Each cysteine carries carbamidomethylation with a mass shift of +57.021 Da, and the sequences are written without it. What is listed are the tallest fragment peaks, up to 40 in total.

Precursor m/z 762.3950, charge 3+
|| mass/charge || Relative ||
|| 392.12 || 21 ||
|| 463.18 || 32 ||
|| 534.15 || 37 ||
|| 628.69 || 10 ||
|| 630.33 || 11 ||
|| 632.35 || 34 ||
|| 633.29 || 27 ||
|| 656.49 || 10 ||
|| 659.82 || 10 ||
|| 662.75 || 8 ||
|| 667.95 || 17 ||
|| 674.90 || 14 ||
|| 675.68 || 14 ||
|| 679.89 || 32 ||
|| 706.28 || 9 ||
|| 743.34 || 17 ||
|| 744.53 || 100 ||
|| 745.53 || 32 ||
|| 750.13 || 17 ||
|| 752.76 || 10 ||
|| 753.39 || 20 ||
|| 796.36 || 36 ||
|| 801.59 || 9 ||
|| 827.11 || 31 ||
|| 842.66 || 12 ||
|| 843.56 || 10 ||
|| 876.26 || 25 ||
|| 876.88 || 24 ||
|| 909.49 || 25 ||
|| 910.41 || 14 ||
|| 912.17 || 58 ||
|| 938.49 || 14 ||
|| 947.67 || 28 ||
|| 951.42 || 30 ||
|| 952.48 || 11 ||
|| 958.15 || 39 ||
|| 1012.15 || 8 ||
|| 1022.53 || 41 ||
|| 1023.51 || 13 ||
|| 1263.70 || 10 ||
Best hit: EVAAPNGQAIAPGSILYVAACGR
Reliability: good
Chemical formula: C99H161N29O31S; Mass error: -0.1 ppm; Backbone bonds with an ion: 8 of 22; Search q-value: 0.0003; Precursor neutral mass: 2284.163 Da
Ion assignments: y3 +CGR = 392.12, y4 +A = 463.18, y5 +A = 534.15, y6 +V = 633.29, y7 +Y = 796.36, y8 +L = 909.49, y13++ = 667.95, y19++ = 958.15, b10 = 951.42, b17++ = 827.11, b18++ +V = 876.88, b19++ +A = 912.17, b20++ +A = 947.67, b15-H2O++ = 679.89, b20-H2O++ = 938.49, y12++ or b14++ = 632.35, y9 or b11 = 1022.53, y12 or b14 = 1263.70, y8 isotope = 910.41, b10 isotope = 952.48

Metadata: Source species: Ceratopteris richardii. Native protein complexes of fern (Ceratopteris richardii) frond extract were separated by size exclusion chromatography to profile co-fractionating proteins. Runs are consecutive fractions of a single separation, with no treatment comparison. Frozen fronds powdered, extracted in Tris/NaCl/NP40 buffer, fractionated by SEC (BioSep SEC-s4000), SP3 bead digestion with trypsin, C18 desalting, Orbitrap Fusion data-dependent CID, 75 min gradient. Recorded for this sample: run type: fraction series; material: frond extract; extract: native extract, size exclusion chromatography. Digestion of the proteins employed trypsin. Data acquired on Orbitrap Fusion. The fragment scans are low resolution (about ±0.5 m/z).